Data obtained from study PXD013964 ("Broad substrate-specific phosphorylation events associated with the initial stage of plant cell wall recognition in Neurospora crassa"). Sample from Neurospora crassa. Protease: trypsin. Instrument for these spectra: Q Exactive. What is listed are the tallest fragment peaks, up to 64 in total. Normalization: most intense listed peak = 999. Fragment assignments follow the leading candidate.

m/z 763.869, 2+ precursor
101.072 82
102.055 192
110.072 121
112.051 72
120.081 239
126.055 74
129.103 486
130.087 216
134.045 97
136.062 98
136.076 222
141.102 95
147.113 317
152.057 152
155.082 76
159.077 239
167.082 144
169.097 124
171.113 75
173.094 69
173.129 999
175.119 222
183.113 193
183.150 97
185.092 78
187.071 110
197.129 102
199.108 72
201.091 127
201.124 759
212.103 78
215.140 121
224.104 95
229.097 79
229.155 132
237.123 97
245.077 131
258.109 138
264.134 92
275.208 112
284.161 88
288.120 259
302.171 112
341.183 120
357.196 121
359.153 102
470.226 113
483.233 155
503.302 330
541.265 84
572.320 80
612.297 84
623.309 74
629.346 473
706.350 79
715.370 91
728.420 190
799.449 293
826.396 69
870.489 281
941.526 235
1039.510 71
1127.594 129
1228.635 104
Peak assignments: y1 at 147.113, y2 at 275.208, y4 at 503.302, y7 at 826.396, y10 at 1039.510, b2 at 201.124, b3 at 302.171, y1-H2O at 129.103, y1-NH3 at 130.087, y5-H3PO4 at 572.320, y6-H3PO4 at 629.346, y7-H3PO4 at 728.420, y8-H3PO4 at 799.449, y9-H3PO4 at 870.489, y10-H3PO4 at 941.526, y12-H3PO4 at 1127.594, y13-H3PO4 at 1228.635, b2-H2O at 183.113, b3-H2O at 284.161, b4-H2O at 341.183, b5-H2O at 470.226, b6-H2O at 541.265, b7-H2O at 612.297, a2 at 173.129, TG internal at 159.077, AV internal at 171.113, GE internal at 187.071, LT-H2O internal at 197.129, LT internal at 215.140, GEA internal at 258.109, TGE internal at 288.120, PMK internal at 357.196, E immonium at 102.055
Possible peptides: {"SLTGEAAAVGS(ph)PMKK": 0.99}
PTMs: phosphorylation on S11; Formula: C61H108N17O24PS; Matched intensity: 68%; Observed mass: 1525.723 Da; Order not shown by the fragments: S1-L2, G4-E5, V9-S11, P12-M13